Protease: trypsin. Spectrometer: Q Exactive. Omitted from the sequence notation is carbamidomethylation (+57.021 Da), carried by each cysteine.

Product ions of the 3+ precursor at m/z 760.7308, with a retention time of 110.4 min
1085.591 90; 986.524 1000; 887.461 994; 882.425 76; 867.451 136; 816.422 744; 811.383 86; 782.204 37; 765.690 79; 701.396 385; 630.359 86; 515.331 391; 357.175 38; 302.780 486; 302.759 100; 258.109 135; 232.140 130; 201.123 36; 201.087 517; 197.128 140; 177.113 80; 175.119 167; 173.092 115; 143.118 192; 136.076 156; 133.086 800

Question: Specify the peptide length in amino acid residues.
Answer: Its length is 23 residues.

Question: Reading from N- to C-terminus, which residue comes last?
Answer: R, arginine.

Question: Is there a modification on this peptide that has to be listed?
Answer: Nope.

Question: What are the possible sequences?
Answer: EALPEDLVAADAVVADADAVLGR
Assignment confidence: very high
Alternative assignments: none

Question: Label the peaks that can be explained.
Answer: a2 (173.092); y1 (175.119); b2 (201.087); y2 (232.140); int. AAD (258.109); int. VAAD (357.175); y5 (515.331); y6 (630.359); y7 (701.396); y8 (816.422); b8 (867.451); y9 (887.461); y10 (986.524); y11 (1085.591)

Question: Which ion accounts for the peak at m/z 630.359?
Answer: m/z 630.359 corresponds to y6, i.e. the last 6 residues (DAVLGR), charge 1+.

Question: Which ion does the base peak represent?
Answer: At m/z 986.524: y10, corresponding to the last 10 residues (VADADAVLGR), charge 1+.